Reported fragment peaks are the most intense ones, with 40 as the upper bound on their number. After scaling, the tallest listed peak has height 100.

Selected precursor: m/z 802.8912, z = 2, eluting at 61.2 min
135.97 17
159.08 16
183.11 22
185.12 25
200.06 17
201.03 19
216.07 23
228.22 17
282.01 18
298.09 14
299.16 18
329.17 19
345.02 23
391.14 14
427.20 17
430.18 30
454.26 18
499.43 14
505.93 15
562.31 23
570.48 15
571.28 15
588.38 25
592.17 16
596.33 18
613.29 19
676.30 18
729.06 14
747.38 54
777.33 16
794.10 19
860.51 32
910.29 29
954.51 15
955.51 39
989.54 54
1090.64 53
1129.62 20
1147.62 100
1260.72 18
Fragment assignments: 185.12 = y1; 562.31 = y4; 676.30 = y5; 747.38 = y6; 860.51 = y7; 989.54 = y8; 1090.64 = y9; 1147.62 = y10; 1260.72 = y11; 345.02 = b4; 1129.62 = y10-H2O; 430.18 = a5; 794.10 = prec-H2O²⁺; 135.97 = immonium Y
Top hit: GGDDLGTEIANTLYR[Label:13C(6)15N(4)], probability 0.99
Modifications: a heavy SILAC label on R15
Theoretical neutral mass: 1603.7717 Da
Error: -2.4 ppm
Cleavages seen: 9 of 14
Protein: Exosome complex component RRP42 (EXOSC7, Q15024)
Position in protein: 97-111
Neutral mass: 1603.768 Da
Residues the ladder does not order: G1-D4, T12-Y14

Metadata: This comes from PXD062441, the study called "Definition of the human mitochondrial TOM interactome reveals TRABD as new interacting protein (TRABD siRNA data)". Sample species: Homo sapiens. The sample: strain: HEK293 Flp-In T-REx; material: whole cell lysate; medium: SILAC DMEM high glucose with 10% dialyzed FBS; time: 72 h after siRNA transfection; silac mix: TRABD siRNA versus non-targeting siRNA. The proteins had been digested by trypsin. Run on Orbitrap Ascend, fragmented with HCD. Fragment tolerance: 0.5 m/z.